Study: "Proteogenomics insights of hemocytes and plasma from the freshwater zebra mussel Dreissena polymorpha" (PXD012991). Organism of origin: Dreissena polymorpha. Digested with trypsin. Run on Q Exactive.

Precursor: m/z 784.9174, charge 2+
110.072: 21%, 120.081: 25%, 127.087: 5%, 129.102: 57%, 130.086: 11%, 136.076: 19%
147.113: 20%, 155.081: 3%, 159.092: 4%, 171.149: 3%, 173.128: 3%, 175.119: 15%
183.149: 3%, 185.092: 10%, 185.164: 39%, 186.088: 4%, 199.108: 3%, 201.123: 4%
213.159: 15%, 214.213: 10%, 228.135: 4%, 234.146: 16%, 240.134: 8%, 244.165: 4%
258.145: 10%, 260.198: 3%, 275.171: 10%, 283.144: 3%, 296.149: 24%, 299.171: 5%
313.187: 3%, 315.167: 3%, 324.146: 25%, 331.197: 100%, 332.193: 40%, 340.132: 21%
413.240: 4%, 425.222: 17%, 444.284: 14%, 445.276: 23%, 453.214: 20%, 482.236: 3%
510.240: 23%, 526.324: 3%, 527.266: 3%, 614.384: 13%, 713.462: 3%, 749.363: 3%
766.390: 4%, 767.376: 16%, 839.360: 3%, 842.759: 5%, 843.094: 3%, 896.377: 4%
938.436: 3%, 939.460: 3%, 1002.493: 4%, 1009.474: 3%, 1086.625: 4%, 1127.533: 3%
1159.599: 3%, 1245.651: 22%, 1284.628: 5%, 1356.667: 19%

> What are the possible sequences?
IVGDDNNQVGLIPSK, very strong

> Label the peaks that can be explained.
147.11: y1, 234.15: y2, 331.20: y3, 444.28: y4, 614.38: y6, 713.46: y7, 1356.67: y13, 213.16: b2, 129.10: y1-H2O, 130.09: y1-NH3, 313.19: y3-H2O, 839.36: b8-NH3, 938.44: b9-NH3, 185.16: a2